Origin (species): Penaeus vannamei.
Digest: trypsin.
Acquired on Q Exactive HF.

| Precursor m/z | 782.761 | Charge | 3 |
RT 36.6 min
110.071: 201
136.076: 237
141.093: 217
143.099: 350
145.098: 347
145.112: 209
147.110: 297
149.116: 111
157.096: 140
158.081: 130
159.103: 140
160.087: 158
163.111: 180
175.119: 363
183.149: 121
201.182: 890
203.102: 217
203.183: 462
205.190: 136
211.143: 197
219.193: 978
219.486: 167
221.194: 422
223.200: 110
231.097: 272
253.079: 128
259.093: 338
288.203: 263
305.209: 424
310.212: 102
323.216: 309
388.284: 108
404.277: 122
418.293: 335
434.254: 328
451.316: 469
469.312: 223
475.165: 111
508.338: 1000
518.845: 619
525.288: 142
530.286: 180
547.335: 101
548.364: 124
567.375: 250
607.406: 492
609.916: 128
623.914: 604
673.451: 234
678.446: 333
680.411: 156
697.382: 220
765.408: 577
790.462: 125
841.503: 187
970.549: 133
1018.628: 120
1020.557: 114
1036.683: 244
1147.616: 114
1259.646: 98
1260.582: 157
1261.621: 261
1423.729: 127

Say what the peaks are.
451.316 y(1)+
508.338 y(2)+
607.406 y(3)+
678.446 y(4)+
841.503 y(5)+
970.549 y(6)+
231.097 b(2)+
475.165 b(4)+
1020.557 b(6)+
1259.646 b(9)-H2O+
203.102 a(2)+
790.462 internal EDLK[iTRAQ8plex]
136.076 immonium Y
305.209 whole tag

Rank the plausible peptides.
TEEDLK[iTRAQ8plex]AEGVEYAVGK[iTRAQ8plex] - confident

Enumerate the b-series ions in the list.
b2, b4 and b6.

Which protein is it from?
Dihydrolipoyl dehydrogenase, mitochondrial (C7M84_017415, A0A423SKE5), residues 282 to 297.

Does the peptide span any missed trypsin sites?
The enzyme failed to cut after K6, giving a count of 1.

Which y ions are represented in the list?
y1, y2, y3, y4, y5 and y6.